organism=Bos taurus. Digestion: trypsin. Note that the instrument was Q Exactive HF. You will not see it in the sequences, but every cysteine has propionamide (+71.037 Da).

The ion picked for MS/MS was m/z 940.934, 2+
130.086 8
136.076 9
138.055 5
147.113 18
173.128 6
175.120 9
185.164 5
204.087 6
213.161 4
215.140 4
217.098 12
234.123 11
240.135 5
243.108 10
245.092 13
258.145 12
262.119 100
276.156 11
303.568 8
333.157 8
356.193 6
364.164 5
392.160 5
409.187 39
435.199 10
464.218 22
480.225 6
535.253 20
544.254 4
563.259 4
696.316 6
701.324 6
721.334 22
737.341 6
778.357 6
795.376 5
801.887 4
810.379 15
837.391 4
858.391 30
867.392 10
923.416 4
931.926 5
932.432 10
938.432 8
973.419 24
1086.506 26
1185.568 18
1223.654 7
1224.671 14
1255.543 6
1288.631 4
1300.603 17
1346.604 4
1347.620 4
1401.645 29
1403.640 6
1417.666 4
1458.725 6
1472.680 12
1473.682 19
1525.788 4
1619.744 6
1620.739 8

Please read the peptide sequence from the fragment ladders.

The precursor is at m/z 940.934, its charge is 2+, and its neutral mass is 1879.853 Da.

y-ion series, C-terminus onward, starting at 19.018 (water plus a proton):
y1 147.113: +128.095 = K
y2 276.156: +129.043 = E
y4 464.218: +188.062 = perhaps G + M, or S + T (order unknown)
y5 535.253: +71.035 = A
y6 721.334: +186.081 = W
y7 858.391: +137.057 = H
y8 973.419: +115.028 = D
y9 1086.506: +113.087 = L/I
y10 1185.568: +99.062 = V
y11 1300.603: +115.035 = D
y12 1401.645: +101.042 = T
y13 1472.680: +71.035 = A
y14 1619.744: +147.064 = F
Beyond the last y ion, up to the whole peptide (MH+): 261.12 = perhaps F + N (order unknown)

b series, read from the N-terminus, beginning at a proton (1.007):
b2 262.119: +261.112 = perhaps F + N (order unknown)
b3 409.187: +147.068 = F
b4 480.225: +71.038 = A
b? 795.376: +315.151 = a gap, not read here
b? 1417.666: +622.290 = a gap, not read here

The steps fix <gap 261.112>FATDVLDHWA<gap 188.062>EK, where a mass stands for residues that they leave open. Any L could be I.

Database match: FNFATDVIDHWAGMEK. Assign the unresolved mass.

The gap of 261.112 is FN, calculated 261.111.
The gap of 188.062 is GM, calculated 188.062.
Whole peptide: calculated 1879.856 Da, measured 1879.853.

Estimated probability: 0.99
Explained peaks: y1-NH3 (130.086); y1 (147.113); VI-CO internal (185.164); VI internal (213.161); a2 (234.123); b2-NH3 (245.092); y2-H2O (258.145); b2 (262.119); y2 (276.156); NFA internal (333.157); b3-NH3 (392.160); b3 (409.187); y4 (464.218); b4 (480.225); y5 (535.253); b5-H2O (563.259); y12++ (701.324); y6 (721.334); b7 (795.376); y14++ (810.379); y7 (858.391); y15++ (867.392); precursor-H2O++ (931.926); precursor-NH3++ (932.432); y8 (973.419); y9 (1086.506); y10 (1185.568); y11 (1300.603); b11 (1346.604); y12 (1401.645); b12 (1417.666); y13 (1472.680); y13 iso1 (1473.682); y14 (1619.744); y14 iso1 (1620.739)